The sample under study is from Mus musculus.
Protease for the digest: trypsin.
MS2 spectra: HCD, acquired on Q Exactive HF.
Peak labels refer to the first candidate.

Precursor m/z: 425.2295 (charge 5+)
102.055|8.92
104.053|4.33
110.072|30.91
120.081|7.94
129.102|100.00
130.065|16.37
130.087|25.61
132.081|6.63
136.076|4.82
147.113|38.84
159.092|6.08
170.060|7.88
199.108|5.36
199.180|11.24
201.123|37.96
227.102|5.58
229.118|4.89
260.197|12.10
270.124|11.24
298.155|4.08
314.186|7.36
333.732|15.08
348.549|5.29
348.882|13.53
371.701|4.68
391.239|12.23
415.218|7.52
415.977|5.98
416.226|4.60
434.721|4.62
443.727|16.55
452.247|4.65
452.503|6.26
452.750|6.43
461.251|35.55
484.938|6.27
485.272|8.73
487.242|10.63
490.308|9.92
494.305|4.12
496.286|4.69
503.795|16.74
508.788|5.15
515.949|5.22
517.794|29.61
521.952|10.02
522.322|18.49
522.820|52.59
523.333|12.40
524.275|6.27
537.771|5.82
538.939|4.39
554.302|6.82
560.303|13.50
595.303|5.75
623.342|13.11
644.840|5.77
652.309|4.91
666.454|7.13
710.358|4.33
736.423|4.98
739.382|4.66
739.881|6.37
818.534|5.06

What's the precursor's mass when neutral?
Subtract 1.00728 from the m/z and multiply the result by 5: 2121.111 Da.

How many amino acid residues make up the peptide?
Number of residues: 18.

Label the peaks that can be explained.
y1 147.113
y2 260.197
y3 391.239
y4 490.308
y5^2+ 314.186
y6^2+ 371.701
y7^2+ 415.218
y8^2+ 443.727
y9^2+ 487.242
y13^3+ 484.938
y15^3+ 560.303
y1-H2O 129.102
y1-NH3 130.087
y8-H2O^2+ 434.721
b5-H2O 652.309
b7-H2O^2+ 461.251
b8-H2O^2+ 517.794
b13-H2O^2+ 739.382
a1 102.055
a3 416.226
PEIR internal 496.286
immonium M 104.053
immonium H 110.072
immonium W 159.092
y13^3+ M+1 485.272
b13-H2O^2+ M+1 739.881

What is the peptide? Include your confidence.
EWKPEIRLPSGSDHVMLK, confident

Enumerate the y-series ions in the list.
y1, y2, y3, y4, y5, y6, y7, y8, y9, y13 and y15.

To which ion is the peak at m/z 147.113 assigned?
Peak at m/z 147.113, assigned y1: the last residue (K), charge 1+.

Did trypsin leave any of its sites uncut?
Cleavage did not occur after R7; the total is 1.

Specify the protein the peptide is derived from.
Neural cell adhesion molecule 1 (Ncam1, P13595), residues 645 to 662.